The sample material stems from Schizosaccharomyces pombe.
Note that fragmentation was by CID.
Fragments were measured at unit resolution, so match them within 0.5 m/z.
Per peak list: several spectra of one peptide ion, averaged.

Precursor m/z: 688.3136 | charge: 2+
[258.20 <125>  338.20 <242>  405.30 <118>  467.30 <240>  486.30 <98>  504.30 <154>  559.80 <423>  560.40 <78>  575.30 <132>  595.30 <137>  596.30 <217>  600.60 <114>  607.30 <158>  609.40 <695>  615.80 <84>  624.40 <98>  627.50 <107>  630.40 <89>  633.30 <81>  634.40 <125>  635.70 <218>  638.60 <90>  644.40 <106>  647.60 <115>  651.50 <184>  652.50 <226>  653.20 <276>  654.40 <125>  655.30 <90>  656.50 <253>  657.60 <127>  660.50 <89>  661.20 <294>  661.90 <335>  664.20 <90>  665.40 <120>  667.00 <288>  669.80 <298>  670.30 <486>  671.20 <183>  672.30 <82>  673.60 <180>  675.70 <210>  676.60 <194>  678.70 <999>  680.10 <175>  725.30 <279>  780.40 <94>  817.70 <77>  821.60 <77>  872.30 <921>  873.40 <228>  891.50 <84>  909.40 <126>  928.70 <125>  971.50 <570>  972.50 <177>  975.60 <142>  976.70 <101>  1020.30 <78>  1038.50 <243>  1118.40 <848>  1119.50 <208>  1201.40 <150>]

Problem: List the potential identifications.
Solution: SAVFVM[+15.9949]EEEYR
Confidence: 99%

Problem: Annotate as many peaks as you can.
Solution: b3 (258.20), y2 (338.20), b4 (405.30), y3 (467.30), b5-H2O or y7²⁺ (486.30), b5 (504.30), y8²⁺ (559.80), y4 (596.30), y9²⁺ (609.40), b6-H2O (633.30), y5 (725.30), b7 (780.40), y6 (872.30), y6+i (873.40), b8-H2O (891.50), b8 (909.40), y7 (971.50), y7+i (972.50), b9-H2O (1020.30), b9 (1038.50), y8 (1118.40), y8+i (1119.50), b10 (1201.40)

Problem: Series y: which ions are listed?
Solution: y2, y3, y4, y5, y6, y7, y8 and y9.